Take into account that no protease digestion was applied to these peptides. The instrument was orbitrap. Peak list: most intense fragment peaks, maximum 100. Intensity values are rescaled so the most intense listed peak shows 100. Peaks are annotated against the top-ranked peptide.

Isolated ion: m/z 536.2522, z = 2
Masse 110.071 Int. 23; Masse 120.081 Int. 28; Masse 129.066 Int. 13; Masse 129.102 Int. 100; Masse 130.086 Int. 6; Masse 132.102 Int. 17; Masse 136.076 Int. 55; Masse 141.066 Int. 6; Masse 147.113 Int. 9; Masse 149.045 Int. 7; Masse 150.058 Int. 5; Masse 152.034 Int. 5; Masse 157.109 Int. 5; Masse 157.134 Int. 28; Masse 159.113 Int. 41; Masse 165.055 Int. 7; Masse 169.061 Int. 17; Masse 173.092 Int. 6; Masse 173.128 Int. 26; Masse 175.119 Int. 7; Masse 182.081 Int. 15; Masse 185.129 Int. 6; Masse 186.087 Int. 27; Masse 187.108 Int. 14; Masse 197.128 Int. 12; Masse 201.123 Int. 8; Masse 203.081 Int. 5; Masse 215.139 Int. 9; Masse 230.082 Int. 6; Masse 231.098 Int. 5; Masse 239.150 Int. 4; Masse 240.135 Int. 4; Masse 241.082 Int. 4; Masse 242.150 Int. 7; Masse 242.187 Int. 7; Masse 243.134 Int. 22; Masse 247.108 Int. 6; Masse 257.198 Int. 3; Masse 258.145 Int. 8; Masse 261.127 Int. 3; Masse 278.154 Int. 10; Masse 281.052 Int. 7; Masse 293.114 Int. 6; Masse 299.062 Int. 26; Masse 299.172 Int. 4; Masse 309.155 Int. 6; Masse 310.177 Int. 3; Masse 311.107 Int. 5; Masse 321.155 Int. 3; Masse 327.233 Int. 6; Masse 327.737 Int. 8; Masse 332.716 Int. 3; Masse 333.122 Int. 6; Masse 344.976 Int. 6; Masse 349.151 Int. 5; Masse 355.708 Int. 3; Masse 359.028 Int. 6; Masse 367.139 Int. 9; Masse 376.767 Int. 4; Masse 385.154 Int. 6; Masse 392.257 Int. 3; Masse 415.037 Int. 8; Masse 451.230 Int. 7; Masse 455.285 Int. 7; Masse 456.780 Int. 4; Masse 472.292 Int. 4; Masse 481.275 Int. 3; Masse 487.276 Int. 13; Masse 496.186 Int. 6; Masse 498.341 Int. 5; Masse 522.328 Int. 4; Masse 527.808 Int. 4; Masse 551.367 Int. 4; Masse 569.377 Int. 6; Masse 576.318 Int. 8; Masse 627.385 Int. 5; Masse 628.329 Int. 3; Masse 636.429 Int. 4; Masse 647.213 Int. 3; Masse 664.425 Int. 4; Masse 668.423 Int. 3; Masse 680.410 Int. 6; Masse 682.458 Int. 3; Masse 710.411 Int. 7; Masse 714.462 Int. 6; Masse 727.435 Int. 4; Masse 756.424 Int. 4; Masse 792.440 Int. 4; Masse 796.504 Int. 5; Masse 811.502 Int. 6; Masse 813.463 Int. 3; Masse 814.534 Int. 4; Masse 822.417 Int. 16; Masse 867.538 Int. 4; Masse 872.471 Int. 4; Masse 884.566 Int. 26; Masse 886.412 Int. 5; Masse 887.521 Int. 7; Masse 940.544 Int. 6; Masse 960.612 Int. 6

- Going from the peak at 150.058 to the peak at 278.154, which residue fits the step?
  The residue matching the gap of 128.096 is lysine (K), residue mass 128.095.

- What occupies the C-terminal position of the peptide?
  Residue: methionine (M).

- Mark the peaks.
  136.076 imm. Y; 186.087 b2; 169.061 b2-NH3; 822.417 y7-CH4SO; 278.154 y2; 576.318 y5; 496.186 b4; 150.058 y1; 886.412 y7; 349.151 b3; 261.127 y2-NH3; 321.155 a3

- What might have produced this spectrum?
  GQYM(+15.99)GQLKM (0.99)